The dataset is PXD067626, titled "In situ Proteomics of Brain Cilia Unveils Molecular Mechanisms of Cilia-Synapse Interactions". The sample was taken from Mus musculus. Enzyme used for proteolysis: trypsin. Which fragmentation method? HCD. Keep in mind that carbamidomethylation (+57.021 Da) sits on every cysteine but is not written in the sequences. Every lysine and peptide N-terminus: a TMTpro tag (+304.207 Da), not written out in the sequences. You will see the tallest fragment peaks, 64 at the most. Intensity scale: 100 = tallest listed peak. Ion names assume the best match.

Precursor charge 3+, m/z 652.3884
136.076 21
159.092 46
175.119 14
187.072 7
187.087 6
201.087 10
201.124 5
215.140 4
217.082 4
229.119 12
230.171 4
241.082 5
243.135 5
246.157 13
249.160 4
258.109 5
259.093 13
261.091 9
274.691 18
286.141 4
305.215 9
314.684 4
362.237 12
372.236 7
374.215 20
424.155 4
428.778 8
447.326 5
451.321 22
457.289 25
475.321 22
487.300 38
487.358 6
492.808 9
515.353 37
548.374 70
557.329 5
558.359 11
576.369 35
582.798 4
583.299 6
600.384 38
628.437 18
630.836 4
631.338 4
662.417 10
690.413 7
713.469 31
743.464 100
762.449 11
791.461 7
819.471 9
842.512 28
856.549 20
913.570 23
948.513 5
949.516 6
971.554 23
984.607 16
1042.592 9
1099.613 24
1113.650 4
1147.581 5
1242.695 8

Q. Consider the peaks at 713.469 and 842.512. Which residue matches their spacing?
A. The peaks are 129.043 apart, matching glutamate (E) with residue mass 129.043.

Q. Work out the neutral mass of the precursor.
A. Subtract 1.00728 from the m/z and multiply the result by 3: 1954.143 Da.

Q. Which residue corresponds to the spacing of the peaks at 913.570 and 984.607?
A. A difference of 71.037 is observed; it matches alanine (A), residue mass 71.037.

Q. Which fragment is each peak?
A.
175.119 → y1 +R
246.157 → y2 +A
374.215 → y3 +Q
487.300 → y4 +L
600.384 → y5 +I
713.469 → y6 +L
842.512 → y7 +E
971.554 → y8 +E
1042.592 → y9 +A
1099.613 → y10 +G
515.353 → b2 +PI
628.437 → b3 +L
743.464 → b4 +D
856.549 → b5 +L
913.570 → b6 +G
984.607 → b7 +A
1113.650 → b8 +E
1242.695 → b9 +E
487.358 → a2
201.087 → int AE
201.124 → int LD-CO
215.140 → int EL-CO
229.119 → int LD
241.082 → int EE-H2O
243.135 → int EL
258.109 → int GAE
259.093 → int EE
286.141 → int DLG
305.215 → tag ion

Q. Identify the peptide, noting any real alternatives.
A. PILDLGAEELILQAR (99%)

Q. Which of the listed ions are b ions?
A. b2, b3, b4, b5, b6, b7, b8 and b9.

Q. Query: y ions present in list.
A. y1, y2, y3, y4, y5, y6, y7, y8, y9 and y10.

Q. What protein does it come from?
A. Armadillo repeat-containing protein 6 (Armc6, Q8BNU0), residues 418 to 432.